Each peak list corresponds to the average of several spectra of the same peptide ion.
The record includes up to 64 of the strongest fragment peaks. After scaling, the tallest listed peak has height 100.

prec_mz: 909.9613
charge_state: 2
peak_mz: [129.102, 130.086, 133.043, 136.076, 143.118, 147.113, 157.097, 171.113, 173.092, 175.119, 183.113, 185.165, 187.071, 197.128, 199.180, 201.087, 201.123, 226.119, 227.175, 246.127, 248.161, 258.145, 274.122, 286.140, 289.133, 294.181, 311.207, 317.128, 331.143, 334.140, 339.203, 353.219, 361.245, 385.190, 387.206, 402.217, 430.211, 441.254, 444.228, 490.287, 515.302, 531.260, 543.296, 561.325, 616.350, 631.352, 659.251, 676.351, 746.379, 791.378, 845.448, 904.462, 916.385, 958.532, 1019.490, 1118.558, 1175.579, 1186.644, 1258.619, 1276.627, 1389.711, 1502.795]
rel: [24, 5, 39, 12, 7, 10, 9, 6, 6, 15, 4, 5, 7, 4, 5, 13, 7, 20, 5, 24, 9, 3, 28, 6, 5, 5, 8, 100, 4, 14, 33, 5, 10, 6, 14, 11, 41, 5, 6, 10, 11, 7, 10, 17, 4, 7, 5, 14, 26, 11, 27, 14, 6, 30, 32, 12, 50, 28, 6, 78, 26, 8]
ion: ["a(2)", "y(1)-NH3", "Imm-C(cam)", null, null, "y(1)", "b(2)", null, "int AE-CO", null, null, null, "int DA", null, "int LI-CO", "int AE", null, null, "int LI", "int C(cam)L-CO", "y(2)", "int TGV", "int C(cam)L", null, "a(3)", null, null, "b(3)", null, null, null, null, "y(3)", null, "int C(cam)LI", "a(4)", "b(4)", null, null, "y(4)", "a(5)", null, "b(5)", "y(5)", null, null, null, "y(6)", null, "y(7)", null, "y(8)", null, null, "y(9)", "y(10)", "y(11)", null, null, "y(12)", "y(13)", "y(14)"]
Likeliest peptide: GVC(cam)LITGVDLDDAELTK
How sure: 0.99
Formula: C77H131N19O29S
Monoisotopic mass: 1817.9081 Da
Explained intensity: 67%
Bond coverage: 15 of 16
Protein match: Uncharacterized protein YciH (yciH, P08245)
Position in protein: 46-62
Residues the ladder does not order: G1-V2

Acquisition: Species: Escherichia coli. Frag. method: HCD.